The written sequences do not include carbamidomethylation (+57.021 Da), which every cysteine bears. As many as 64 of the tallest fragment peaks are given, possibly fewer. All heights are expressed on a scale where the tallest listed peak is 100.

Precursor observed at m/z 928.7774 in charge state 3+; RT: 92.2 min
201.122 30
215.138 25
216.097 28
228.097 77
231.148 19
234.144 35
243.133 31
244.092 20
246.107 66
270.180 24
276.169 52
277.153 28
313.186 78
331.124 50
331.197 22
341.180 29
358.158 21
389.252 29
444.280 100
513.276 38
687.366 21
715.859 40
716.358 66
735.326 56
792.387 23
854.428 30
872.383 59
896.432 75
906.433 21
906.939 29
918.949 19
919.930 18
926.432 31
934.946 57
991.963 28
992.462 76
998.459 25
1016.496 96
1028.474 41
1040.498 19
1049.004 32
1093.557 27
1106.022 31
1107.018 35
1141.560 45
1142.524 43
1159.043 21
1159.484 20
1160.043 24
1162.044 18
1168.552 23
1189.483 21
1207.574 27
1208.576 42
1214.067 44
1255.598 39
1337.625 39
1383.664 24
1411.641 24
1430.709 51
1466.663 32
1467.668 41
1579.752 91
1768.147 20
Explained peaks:
735.326  y(7)
872.383  y(8)
1028.474  y(10)
1142.524  y(11)
1255.598  y(12)
1383.664  y(13)
792.387  y(15)(2+)
906.433  y(17)(2+)
934.946  y(18)(2+)
991.963  y(19)(2+)
1106.022  y(21)(2+)
246.107  b(3)
926.432  y(18)-NH3(2+)
228.097  b(3)-H2O
341.180  b(4)-H2O
1016.496  b(20)-H2O(2+)
331.124  SQD internal
906.939  y(17)(2+) 13C
Likeliest peptide: SASISQDLNGPMSLQLNGVHGNSTNDK (confidence 0.90)
Formula: C113H186N36O44S; Mass error: -1.5 ppm; Intensity explained: 33%; Source protein: Si:ch211-243g18.2 (si:ch211-243g18.2, A0A671XZM5); Observed mass: 2783.310 Da; Stretches of unproven order: S1-S3, I4-Q6, D7-L8, P11-M12, S13-L14, G18-V19, G21-K27
Further peaks fit a co-eluting peptide: FKLEEDYELNEPLSK [z=2] - y(2) 234.144, b(2) 276.169, b(3) 389.252, y(4) 444.280, y(6) 687.366, y(10) 1207.574

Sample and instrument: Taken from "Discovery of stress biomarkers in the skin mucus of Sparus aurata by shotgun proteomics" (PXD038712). This sample is of Sparus aurata origin. The sample: material: skin mucus; treatment: hypoxia. Protease: trypsin. Acquisition instrument: Q Exactive.